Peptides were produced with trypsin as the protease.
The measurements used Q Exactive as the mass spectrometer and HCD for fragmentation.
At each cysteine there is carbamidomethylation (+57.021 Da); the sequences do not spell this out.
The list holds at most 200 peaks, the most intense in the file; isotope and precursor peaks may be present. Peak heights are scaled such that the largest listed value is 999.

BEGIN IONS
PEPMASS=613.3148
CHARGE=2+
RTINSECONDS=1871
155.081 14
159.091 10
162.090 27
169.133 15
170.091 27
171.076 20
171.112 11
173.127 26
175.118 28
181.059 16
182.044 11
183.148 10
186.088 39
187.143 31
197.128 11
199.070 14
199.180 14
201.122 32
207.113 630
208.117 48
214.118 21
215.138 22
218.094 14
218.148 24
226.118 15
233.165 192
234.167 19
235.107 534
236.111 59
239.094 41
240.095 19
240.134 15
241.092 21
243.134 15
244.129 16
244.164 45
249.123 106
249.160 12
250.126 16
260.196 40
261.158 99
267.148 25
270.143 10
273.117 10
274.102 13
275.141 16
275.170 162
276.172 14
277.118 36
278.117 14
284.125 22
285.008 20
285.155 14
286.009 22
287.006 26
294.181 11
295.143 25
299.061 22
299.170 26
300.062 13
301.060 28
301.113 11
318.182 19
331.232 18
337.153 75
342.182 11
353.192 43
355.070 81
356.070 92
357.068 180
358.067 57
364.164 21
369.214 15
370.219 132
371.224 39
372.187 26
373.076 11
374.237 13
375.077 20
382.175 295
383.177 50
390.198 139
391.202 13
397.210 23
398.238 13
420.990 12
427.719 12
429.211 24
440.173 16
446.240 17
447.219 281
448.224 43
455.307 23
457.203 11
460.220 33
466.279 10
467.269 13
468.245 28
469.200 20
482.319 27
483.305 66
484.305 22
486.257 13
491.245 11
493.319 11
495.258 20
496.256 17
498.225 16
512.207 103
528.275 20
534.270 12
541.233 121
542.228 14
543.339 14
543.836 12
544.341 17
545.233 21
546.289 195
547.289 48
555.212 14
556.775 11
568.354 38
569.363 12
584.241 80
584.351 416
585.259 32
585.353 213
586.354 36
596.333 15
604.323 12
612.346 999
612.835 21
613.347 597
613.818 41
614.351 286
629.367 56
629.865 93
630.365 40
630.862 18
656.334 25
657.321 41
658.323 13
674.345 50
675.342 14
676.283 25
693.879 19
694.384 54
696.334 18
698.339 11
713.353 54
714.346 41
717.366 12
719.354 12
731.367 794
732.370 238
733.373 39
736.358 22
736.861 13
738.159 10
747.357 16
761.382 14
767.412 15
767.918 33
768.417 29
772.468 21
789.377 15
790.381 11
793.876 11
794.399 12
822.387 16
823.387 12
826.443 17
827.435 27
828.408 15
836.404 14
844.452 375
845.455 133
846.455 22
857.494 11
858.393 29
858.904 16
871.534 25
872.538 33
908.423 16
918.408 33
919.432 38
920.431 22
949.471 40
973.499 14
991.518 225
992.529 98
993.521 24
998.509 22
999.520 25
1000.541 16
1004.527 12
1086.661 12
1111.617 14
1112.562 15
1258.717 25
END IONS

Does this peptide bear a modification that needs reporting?
Yes, the following: deamidation on N9.

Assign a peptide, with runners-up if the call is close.
SFFLGQVGN[Deamidated]GAK, probability 99%

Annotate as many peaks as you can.
171.11 → internal-LG
186.09 → internal-GQ
201.12 → y2-NH3
207.11 → a2
208.12 → a2 13C
218.15 → y2
233.17 → internal-FL-CO
234.17 → internal-FL-CO 13C
235.11 → b2
236.11 → b2 13C
261.16 → internal-FL
267.15 → internal-FF-CO
275.17 → y3
276.17 → y3 13C
285.16 → internal-GQV
295.14 → internal-FF
299.17 → internal-LGQ
301.11 → internal-GN[Deamidated]GA
318.18 → internal-FLG
364.16 → b3-H2O
372.19 → y4-H2O
382.18 → b3
383.18 → b3 13C
390.20 → y4
391.20 → y4 13C
398.24 → internal-LGQV
446.24 → internal-FLGQ
447.22 → y5
448.22 → y5 13C
495.26 → b4
534.27 → b5-H2O
546.29 → y6
547.29 → y6 13C
657.32 → y7-NH3
658.32 → y7-NH3 13C
674.35 → y7
714.35 → y8-NH3
731.37 → y8
732.37 → y8 13C
733.37 → y8 13C2
844.45 → y9
845.46 → y9 13C
846.46 → y9 13C2
991.52 → y10
992.53 → y10 13C

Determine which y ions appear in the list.
y2, y3, y4, y5, y6, y7, y8, y9 and y10.

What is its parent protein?
Glyoxylate/succinic semialdehyde reductase 1 (LOC104217511, A0A1U7VVX0, Nicotiana sylvestris), residues 158 to 169 (not unique: other genes encoding it, 2).